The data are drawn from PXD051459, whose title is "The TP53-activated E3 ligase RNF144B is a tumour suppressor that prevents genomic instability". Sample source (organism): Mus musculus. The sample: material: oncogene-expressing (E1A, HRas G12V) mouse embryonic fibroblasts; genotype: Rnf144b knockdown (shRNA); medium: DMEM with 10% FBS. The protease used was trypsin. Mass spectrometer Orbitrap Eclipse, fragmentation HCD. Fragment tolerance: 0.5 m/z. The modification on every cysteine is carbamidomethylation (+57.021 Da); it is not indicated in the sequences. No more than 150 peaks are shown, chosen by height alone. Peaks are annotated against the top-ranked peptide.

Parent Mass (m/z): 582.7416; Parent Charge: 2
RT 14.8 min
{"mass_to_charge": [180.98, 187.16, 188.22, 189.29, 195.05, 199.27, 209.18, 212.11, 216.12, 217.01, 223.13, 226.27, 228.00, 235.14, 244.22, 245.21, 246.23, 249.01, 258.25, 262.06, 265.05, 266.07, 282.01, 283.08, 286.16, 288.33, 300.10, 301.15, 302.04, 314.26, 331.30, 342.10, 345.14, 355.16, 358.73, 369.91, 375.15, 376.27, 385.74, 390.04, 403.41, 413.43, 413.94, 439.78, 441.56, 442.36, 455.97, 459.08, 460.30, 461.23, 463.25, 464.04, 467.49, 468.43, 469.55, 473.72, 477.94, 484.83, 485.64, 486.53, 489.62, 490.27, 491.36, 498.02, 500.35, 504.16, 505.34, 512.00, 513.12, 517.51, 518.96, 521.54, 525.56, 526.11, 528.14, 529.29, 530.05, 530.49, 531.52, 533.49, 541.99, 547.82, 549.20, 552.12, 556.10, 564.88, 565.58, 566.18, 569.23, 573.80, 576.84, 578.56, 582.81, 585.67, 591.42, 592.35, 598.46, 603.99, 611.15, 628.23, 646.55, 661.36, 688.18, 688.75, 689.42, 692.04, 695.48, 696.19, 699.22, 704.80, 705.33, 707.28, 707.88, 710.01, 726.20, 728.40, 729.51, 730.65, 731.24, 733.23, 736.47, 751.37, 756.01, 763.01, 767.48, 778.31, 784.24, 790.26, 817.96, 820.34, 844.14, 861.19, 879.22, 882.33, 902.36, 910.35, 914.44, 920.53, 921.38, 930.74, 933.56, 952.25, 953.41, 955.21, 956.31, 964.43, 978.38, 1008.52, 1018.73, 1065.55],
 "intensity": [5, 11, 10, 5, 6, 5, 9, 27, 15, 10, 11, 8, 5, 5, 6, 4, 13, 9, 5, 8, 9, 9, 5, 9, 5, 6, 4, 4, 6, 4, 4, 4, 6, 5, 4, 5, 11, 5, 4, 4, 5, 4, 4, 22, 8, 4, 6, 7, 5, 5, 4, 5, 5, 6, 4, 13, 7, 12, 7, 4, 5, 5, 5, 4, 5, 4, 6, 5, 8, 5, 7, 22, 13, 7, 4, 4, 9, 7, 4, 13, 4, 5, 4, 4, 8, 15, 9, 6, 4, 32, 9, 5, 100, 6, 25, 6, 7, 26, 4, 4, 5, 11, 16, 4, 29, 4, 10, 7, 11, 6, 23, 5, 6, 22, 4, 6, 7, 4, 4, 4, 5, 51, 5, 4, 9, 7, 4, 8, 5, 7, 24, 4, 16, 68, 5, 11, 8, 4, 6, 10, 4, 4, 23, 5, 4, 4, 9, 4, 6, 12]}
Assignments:
y7 882.33
y6 751.37
precursor-H2O++ 573.80
b2 212.11
y5 591.42
y8 953.41
y2 246.23
y3 375.15
b6 661.36
b3-NH3 266.07
b3 283.08
b7 790.26
b2-NH3 195.05
y5 isotope 592.35
b8-NH3 902.36
Best hit: NPAMCSEEAR, probability 0.99
Modifications: only the fixed ones; Theoretical neutral mass: 1163.4699 Da; Explained intensity: 22%; Bond coverage: 7 of 9; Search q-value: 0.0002; Source protein: E3 ubiquitin-protein ligase XIAP (Xiap, Q60989); Location: 157-166; Organism: Mus musculus